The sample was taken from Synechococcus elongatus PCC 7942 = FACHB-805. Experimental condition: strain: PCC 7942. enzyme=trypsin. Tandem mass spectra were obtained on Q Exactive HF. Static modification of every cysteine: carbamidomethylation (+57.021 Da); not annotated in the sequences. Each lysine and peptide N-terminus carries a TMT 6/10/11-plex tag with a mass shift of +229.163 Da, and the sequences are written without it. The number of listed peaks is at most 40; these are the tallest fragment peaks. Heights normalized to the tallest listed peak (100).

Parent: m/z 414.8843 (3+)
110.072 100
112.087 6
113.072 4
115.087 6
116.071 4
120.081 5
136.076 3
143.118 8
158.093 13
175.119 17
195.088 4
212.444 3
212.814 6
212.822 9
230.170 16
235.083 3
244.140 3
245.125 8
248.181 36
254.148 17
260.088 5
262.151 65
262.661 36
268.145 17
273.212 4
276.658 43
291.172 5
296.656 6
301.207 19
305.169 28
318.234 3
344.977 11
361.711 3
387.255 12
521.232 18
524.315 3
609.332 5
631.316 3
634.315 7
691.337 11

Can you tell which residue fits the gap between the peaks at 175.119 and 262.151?
The match is serine (S): gap 87.032, residue mass 87.032.

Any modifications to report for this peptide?
No, nothing to report.

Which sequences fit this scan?
ANHGLSGDSR
Assignment confidence: 0.99
Other contenders: n/a

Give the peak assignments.
175.119,y1
262.151,y2
521.232,y5
634.315,y6
691.337,y7
301.207,b1
276.658,b3++
609.332,b4
305.169,b4++
361.711,b5++
158.093,y1-NH3
244.140,y2-H2O
245.125,y2-NH3
268.145,b3-NH3++
296.656,b4-NH3++
273.212,a1
387.255,a2
524.315,a3
195.088,int(HG)
260.088,int(SGD)
110.072,imm. H
112.087,imm. R-NH3
230.170,tag ion

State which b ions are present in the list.
b1, b3, b4 and b5.

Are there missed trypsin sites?
Zero.

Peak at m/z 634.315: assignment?
Ion y6 is the peak at m/z 634.315: the last 6 residues (LSGDSR), charge 1+.

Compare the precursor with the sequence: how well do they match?
The m/z should be 414.8845 in theory, so the error is -0.4 ppm.